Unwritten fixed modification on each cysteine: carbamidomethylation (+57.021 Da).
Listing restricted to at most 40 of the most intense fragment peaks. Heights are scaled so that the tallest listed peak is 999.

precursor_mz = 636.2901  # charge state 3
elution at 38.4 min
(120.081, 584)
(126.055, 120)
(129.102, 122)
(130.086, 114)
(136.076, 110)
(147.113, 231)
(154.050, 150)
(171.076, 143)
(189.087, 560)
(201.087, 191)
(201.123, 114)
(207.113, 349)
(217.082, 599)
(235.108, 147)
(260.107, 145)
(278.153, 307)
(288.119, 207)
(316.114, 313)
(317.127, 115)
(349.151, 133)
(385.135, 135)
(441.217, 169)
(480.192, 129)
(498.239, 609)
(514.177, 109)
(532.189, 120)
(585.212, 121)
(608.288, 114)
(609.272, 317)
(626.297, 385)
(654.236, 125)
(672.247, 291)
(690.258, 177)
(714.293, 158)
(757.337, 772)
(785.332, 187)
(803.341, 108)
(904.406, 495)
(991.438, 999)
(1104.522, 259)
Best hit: SEAEDASLLSFMQGYMK (confidence 99%)
Calculated mass: 1905.8489 Da
Precursor error: -0.2 ppm
Matched intensity: 91%
Backbone bonds with an ion: 13 of 16
Protein: Apolipoprotein C-III (APOC3, P02656)
Residues the ladder does not order: S1-E2, E4-D5, A6-S7
Assigned peaks: 120.081: imm(F), 129.102: y1-H2O, 130.086: y1-NH3, 136.076: imm(Y), 147.113: y1, 189.087: a2, 201.087: internal EA, 201.123: internal SL, 207.113: internal SF-CO, 217.082: b2, 235.108: internal SF, 260.107: internal MQ, 278.153: y2, 288.119: b3, 316.114: internal AED, 317.127: internal MQG, 349.151: internal QGY, 441.217: y3, 480.192: internal MQGY, 498.239: y4, 514.177: b5-H2O, 532.189: b5, 585.212: b6-H2O, 609.272: y5-NH3, 626.297: y5, 672.247: b7-H2O, 690.258: b7, 757.337: y6, 785.332: b8-H2O, 803.341: b8, 904.406: y7, 991.438: y8, 1104.522: y9

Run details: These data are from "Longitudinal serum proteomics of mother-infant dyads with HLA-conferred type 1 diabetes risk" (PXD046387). Sample source (organism): Homo sapiens. Recorded for this sample: material: serum; clinical group: HLA-conferred type 1 diabetes risk; time: time of delivery. Protease for the digest: trypsin. Spectra were recorded on Q Exactive HF using HCD fragmentation.